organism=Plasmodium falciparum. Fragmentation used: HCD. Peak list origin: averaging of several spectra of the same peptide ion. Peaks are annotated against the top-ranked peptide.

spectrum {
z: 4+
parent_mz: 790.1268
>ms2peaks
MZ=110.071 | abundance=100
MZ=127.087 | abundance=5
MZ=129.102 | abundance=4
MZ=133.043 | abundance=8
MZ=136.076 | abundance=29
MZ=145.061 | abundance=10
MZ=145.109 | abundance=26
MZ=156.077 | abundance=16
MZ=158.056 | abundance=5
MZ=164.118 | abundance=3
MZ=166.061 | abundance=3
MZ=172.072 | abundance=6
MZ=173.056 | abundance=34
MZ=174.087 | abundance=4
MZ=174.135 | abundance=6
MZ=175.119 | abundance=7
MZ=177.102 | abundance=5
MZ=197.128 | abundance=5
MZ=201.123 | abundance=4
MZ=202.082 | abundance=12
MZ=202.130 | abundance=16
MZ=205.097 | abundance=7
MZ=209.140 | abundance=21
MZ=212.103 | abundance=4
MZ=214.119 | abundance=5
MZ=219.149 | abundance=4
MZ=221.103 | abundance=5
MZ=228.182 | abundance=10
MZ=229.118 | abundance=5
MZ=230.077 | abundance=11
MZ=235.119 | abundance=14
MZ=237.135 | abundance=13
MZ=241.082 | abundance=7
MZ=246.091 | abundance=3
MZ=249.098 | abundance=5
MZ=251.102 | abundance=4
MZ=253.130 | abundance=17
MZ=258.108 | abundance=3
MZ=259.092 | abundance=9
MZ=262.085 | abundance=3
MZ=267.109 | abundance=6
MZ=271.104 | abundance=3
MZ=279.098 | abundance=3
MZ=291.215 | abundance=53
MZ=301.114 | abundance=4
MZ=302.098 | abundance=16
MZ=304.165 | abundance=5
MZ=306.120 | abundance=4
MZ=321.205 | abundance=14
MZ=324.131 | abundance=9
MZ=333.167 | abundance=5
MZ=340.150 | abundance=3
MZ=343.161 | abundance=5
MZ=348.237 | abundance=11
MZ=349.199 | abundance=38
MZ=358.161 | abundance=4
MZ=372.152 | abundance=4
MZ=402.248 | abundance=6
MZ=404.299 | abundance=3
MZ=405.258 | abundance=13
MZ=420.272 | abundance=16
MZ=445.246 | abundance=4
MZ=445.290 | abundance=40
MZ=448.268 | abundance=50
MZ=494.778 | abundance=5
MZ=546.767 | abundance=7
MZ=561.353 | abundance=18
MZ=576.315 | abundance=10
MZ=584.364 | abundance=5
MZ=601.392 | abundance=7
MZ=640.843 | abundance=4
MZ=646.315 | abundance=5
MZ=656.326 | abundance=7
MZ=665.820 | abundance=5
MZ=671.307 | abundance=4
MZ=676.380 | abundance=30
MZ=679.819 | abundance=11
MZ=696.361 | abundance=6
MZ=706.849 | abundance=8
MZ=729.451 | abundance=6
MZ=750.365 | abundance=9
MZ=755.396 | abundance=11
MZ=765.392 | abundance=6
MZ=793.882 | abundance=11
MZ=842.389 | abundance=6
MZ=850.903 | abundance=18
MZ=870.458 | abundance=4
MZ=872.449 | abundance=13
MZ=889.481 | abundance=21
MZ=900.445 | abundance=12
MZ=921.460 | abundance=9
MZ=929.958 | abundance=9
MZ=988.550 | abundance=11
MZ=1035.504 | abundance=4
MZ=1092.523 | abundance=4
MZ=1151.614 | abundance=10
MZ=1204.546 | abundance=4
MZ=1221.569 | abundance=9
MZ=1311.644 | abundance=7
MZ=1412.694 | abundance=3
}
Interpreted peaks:
y1 +K(+144.10) 291.215
y2 +G 348.237
y3 +P 445.290
y4 +R 601.392
y5 +Q 729.451
y6 +C(+57.02) 889.481
y6 2+ 445.246
y7 +V 988.550
y7 2+ 494.778
y8 +Y 1151.614
y8 2+ 576.315
y9 +C(+57.02) 1311.644
y9 2+ 656.326
y10 +T 1412.694
y10 2+ 706.849
y11 2+ +S 750.365
y12 2+ +S 793.882
y13 2+ +N 850.903
y14 2+ +V 900.445
y15 3+ +H 646.315
b1 +(+144.10)-G 202.130
b2 +F 349.199
b3 +V 448.268
b4 +L 561.353
b5 +D 676.380
b7 +NM 921.460
b8 +N 1035.504
b9 +G 1092.523
b10 +E 1221.569
b11 2+ +H 679.819
y4-NH3 584.364
y6-NH3 872.449
y13-NH3 2+ 842.389
b10-NH3 1204.546
b11-NH3 2+ 671.307
a1 174.135
a2 321.205
a3 420.272
NG internal 172.072
NS-CO internal 174.087
LD-CO internal 201.123
NS internal 202.082
HV-CO internal 209.140
VN internal 214.119
LD internal 229.118
DN internal 230.077
HV internal 237.135
NM internal 246.091
EH-H2O internal 249.098
TC(+57.02) internal 262.085
EH internal 267.109
NGE internal 301.114
GEH-H2O internal 306.120
GEH internal 324.131
LDN internal 343.161
H immonium 110.071
C(cam) immonium 133.043
Y immonium 136.076
cleaved tag 145.109
Top candidate: (+144.10)-GFVLDNMNGEHVNSSTC(+57.02)YVC(+57.02)QRPGK(+144.10), probability 99%
PTMs: an iTRAQ 4-plex tag on the N-terminus, carbamidomethylation on C17, carbamidomethylation on C20 and an iTRAQ 4-plex tag on K25 | Elemental formula: C127[13C]6H209N39[15N]2O42S3 | Order not fixed by the main ion series: N6-M7